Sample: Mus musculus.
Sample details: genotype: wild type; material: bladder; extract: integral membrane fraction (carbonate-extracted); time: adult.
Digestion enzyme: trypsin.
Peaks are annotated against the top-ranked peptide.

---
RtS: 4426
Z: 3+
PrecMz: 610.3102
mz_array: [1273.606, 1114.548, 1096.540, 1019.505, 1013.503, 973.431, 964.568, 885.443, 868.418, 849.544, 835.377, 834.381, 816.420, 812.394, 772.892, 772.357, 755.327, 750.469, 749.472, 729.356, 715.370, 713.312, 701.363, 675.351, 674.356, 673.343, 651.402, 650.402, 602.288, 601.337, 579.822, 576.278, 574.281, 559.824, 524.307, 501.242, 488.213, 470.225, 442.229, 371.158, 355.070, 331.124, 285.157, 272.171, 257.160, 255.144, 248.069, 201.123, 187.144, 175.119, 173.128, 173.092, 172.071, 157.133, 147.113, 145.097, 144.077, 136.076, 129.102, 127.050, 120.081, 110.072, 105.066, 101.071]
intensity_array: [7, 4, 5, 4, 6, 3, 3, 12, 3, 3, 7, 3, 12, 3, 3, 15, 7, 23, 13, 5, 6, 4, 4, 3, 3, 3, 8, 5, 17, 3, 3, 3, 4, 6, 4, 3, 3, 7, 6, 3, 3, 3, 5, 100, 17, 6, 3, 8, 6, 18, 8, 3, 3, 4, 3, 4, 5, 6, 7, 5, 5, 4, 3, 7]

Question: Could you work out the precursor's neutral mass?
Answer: Applying (m/z − 1.00728) × 3 yields 1827.909 Da.

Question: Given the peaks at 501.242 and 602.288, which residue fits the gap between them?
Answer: The separation is 101.046, consistent with threonine (T) at residue mass 101.048.

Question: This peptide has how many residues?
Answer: 15 residues.

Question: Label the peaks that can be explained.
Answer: imm. Q = 101.07 | a1 = 144.08 | b1 = 172.07 | y1 = 175.12 | y2-NH3 = 255.14 | a2 = 257.16 | y2 = 272.17 | b2 = 285.16 | TND internal = 331.12 | DRTD internal = 488.21 | y4 = 501.24 | y5 = 602.29 | y6 = 715.37 | b6-NH3 = 755.33 | b6 = 772.36 | y13++ = 772.89 | y7 = 816.42 | b7-NH3 = 868.42 | b7 = 885.44 | b8 = 1013.50 | b9-H2O = 1096.54 | b9 = 1114.55

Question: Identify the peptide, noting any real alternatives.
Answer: (+57.02)-NIDRTDLQTITNDPR
Conf.: 0.85
Alternatives: other (0.15)

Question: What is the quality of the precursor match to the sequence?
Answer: Expected m/z 610.3098; deviation +0.7 ppm.

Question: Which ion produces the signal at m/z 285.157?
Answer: m/z 285.157 is b2: the first 2 residues (NI), charge 1+.